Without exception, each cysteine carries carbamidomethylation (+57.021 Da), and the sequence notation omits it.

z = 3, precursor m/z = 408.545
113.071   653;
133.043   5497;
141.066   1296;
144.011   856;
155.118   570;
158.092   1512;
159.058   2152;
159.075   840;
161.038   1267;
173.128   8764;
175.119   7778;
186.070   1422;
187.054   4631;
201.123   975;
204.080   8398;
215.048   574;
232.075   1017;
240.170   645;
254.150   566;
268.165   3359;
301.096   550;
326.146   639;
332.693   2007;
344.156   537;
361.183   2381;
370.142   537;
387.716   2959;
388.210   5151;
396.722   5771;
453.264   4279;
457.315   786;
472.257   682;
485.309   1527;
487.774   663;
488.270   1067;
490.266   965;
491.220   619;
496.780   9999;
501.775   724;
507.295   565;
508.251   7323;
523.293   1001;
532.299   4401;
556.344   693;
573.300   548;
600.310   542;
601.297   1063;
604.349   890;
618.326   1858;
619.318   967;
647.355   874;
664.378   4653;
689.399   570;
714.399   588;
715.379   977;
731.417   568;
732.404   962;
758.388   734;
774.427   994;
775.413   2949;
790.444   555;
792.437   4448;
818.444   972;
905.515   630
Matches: {"CASIQK(+28.03)FGER": "45%", "CASLQK(+28.03)FGER": "45%"}
Precursor neutral mass: 1222.613 Da
Assignments, taking the likeliest candidate: a1 = 133.04, int. AS-H2O = 141.07, y1-NH3 = 158.09, int. AS = 159.08, int. SI-CO = 173.13, y1 = 175.12, int. SI = 201.12, a2 = 204.08, b2 = 232.08, b3-H2O = 301.10, y5 2+ = 332.69, y3-NH3 = 344.16, y3 = 361.18, y6-H2O 2+ = 387.72, y6-NH3 2+ = 388.21, y6 2+ = 396.72, y7 2+ = 453.26, int. SIQK(+28.03) = 485.31, y8-H2O 2+ = 487.77, y8-NH3 2+ = 488.27, int. K(+28.03)FGE = 490.27, y4-NH3 = 491.22, y8 2+ = 496.78, y4 = 508.25, y9-H2O 2+ = 523.29, y9 2+ = 532.30, y5-NH3 = 647.36, y5 = 664.38, y6-H2O = 774.43, y6-NH3 = 775.41, y6 = 792.44, y7 = 905.52

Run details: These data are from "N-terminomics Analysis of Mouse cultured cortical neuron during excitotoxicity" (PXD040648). Taxon: Mus musculus. Recorded for this sample: strain: C57BL/6; material: primary cortical neurons (embryonic, 7 days in vitro); medium: neurobasal medium with B27; extract: N-terminal peptide enrichment (TAILS); fraction: fraction 2. Protein digestion was performed with trypsin. The peptide ions were fragmented by HCD; the mass spectrometer was LTQ Orbitrap.